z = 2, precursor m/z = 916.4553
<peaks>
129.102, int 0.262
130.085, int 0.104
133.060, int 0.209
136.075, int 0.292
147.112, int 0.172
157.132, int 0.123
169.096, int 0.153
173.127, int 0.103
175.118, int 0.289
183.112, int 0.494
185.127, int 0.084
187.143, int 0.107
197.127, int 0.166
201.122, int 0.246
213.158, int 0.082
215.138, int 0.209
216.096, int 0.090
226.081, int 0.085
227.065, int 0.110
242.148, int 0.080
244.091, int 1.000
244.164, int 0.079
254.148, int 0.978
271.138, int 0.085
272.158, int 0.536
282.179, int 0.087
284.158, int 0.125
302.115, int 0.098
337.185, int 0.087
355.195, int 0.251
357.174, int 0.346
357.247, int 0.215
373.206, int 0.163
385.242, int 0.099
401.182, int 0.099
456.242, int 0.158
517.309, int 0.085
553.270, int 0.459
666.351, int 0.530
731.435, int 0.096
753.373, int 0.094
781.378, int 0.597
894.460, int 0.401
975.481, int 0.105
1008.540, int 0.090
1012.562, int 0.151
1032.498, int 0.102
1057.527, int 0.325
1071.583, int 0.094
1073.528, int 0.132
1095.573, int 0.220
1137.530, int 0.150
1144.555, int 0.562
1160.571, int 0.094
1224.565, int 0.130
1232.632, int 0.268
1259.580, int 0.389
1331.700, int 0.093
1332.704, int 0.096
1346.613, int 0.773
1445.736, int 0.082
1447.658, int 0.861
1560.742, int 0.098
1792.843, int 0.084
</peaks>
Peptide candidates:
* LSALTSDSYIDISQYR 99%
Explained intensity: 62%
Bond coverage: 12 of 15
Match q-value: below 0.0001
From protein: Nuclear cap-binding protein subunit 2 (NCBP2, A0A671YRP7)
Protein's organism: Sparus aurata
Observed mass: 1830.896 Da
Peak assignments: 136.08: immonium Y | 157.13: int(AL-28) | 173.13: a2 | 175.12: y1 | 183.11: b2-18 | 185.13: int(AL) | 187.14: int(LT-28) | 197.13: int(LT-18) | 201.12: b2 | 215.14: int(LT) | 216.10: int(SQ) | 244.16: a3 | 254.15: b3-18 | 272.16: b3 | 357.25: a4 | 373.21: int(SALT) | 385.24: b4 | 553.27: y4 | 666.35: y5 | 781.38: y6 | 894.46: y7 | 1057.53: y8 | 1144.56: y9 | 1259.58: y10 | 1346.61: y11 | 1447.66: y12 | 1560.74: y13
Likely also present: DQIVMVNGVSMENVHSNYTIQTLR, charge 3, m/z 916.79; its peaks: 244.09: b2 | 357.17: b3 | 456.24: b4 | 517.31: y4 | 731.44: y6 | 1008.54: y8 | 1095.57: y9 | 1232.63: y10 | 1331.70: y11 | 1445.74: y12 | 1792.84: y15

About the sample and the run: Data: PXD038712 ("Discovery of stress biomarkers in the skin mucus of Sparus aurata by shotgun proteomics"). The biological source of the sample is Sparus aurata. Skin mucus diluted, solubilised with DTT/EDTA buffer, cleaned up with a 2D clean-up kit, SP3 preparation, trypsin/LysC digestion; nanoLC C18 (50 cm) on Q Exactive, positive DDA top-10 HCD. Sample details: material: skin mucus; treatment: hypoxia. Protein digestion was performed with trypsin. Run on Q Exactive.